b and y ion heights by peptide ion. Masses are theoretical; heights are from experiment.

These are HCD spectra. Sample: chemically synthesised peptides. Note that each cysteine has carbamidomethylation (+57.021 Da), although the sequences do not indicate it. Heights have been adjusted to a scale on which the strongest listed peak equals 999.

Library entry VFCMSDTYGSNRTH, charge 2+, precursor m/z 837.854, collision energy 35
1137.492	999 y10
935.433	941 y8
671.322	819 y6
407.175	709 b3
834.385	619 y7
1268.532	563 y11
247.144	526 b2
1050.460	398 y9
156.077	394 y1
1428.563	288 y12
614.300	196 y5
527.268	116 y4
257.124	116 y2
413.226	86 y3
714.785	49 y12^2
569.250	36 y10^2

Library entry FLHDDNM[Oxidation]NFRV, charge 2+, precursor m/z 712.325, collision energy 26
582.249	999 y9^2
1026.431	272 y8
398.219	187 b3
638.791	103 y10^2
1163.490	103 y9
911.404	85 y7
513.246	66 b4
796.377	54 y6
261.160	53 b2
653.785	40 b10^2
628.273	38 b5
274.187	33 y2

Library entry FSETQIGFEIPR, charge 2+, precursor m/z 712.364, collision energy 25
718.388	999 y6
831.472	424 y7
272.172	367 y2
1060.579	197 y9
959.531	195 y8
593.257	148 b5
706.341	138 b6
385.256	120 y3
661.367	119 y5
514.298	108 y4
235.108	97 b2
465.198	83 b4
1189.621	70 y10
364.150	62 b3
1152.557	34 b10
1039.473	34 b9
595.314	32 y10^2
1276.653	29 y11
530.793	27 y9^2
763.362	23 b7
175.119	21 y1
910.430	21 b8
638.830	14 y11^2
480.269	10 y8^2